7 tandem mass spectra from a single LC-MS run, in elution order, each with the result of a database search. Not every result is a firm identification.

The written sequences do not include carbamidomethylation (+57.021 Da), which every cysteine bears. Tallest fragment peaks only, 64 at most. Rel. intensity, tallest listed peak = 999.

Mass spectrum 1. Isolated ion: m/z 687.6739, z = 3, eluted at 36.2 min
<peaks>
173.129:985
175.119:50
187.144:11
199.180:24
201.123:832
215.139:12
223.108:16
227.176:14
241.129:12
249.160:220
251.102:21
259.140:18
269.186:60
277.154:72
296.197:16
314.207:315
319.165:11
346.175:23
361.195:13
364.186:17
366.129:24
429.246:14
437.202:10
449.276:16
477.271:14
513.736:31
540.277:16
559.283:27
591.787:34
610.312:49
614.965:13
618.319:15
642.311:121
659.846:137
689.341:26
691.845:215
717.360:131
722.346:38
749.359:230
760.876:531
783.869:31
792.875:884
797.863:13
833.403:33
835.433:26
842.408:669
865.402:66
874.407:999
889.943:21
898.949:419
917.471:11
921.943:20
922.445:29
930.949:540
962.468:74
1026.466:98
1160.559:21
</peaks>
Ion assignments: no assignments
Putative IDs: no peptide assigned

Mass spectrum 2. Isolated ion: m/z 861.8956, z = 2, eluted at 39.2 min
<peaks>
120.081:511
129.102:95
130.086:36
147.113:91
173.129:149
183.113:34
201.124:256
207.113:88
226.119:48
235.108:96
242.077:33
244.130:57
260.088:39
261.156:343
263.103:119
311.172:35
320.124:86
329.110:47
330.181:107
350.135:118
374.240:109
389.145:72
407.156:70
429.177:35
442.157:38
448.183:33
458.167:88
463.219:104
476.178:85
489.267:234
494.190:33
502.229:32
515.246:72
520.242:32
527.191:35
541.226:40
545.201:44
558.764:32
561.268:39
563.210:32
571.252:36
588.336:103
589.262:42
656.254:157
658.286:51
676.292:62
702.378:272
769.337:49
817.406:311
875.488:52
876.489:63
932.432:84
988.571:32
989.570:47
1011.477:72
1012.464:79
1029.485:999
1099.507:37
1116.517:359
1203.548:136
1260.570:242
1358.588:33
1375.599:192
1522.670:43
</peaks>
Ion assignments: no assignments
Putative IDs: no peptide assigned

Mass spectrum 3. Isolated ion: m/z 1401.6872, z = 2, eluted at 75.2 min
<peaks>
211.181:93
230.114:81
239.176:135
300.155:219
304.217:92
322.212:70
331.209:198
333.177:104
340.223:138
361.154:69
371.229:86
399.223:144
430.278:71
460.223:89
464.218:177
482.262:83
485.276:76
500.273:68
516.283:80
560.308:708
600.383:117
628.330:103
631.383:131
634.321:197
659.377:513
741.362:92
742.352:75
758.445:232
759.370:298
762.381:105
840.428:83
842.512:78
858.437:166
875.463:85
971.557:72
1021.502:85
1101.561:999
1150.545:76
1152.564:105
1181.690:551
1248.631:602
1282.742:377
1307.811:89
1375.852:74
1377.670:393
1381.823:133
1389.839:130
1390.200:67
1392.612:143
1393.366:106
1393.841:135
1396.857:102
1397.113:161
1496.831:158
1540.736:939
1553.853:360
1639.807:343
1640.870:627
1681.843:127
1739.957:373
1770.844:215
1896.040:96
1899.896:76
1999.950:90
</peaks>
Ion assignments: no assignments
Putative IDs: no confident match

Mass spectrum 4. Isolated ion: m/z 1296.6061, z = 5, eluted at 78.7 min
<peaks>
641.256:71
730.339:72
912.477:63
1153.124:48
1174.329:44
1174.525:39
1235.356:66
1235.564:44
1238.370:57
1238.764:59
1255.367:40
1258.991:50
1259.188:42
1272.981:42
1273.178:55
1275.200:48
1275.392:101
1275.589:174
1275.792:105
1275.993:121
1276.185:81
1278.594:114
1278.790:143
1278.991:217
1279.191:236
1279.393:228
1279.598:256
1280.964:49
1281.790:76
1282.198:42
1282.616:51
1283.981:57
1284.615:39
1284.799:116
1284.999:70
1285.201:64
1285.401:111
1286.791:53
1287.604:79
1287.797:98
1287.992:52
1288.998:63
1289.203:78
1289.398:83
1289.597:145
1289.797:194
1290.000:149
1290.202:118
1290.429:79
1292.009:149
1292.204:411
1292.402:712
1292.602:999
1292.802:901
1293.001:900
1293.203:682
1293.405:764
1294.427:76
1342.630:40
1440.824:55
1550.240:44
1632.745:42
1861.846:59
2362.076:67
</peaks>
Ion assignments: no assignments
Putative IDs: no confident match

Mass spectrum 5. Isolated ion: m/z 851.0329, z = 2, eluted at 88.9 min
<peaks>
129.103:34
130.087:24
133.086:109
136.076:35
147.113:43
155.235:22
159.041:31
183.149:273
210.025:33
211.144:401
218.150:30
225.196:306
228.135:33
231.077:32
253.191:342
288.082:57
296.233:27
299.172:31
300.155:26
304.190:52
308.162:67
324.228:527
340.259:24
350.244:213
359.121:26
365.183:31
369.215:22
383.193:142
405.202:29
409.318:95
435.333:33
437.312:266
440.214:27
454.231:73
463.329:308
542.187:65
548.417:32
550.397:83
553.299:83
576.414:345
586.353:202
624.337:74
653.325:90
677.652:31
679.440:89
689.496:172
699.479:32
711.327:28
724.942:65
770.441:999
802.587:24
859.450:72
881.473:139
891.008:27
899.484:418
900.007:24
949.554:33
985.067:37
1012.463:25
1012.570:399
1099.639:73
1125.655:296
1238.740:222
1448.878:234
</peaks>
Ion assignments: no assignments
Putative IDs: none found

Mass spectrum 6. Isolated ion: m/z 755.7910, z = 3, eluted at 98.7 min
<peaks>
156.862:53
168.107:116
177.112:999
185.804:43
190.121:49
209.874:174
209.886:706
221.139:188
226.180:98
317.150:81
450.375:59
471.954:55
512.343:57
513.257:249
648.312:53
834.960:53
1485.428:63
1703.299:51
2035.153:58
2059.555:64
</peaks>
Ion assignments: no assignments
Putative IDs: none found

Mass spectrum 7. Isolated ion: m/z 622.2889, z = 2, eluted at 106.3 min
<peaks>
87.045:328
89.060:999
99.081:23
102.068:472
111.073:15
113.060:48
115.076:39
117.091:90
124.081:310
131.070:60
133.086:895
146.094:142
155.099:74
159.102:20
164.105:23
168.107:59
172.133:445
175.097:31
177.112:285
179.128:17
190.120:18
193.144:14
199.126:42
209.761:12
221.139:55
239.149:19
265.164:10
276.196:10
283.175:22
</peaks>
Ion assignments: no assignments
Putative IDs: no confident match

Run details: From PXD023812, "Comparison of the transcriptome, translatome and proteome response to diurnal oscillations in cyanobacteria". The sample derives from Synechocystis sp. PCC 6803 substr. GT-I. Recorded for this sample: strain: PCC 6803 substrain GT-I; material: cells; medium: BG-11; setting: turbidostat photobioreactor, artificial day-night light regime, 7% CO2. Proteolytic enzyme: trypsin. Fragment spectra were generated by HCD and measured on Q Exactive HF.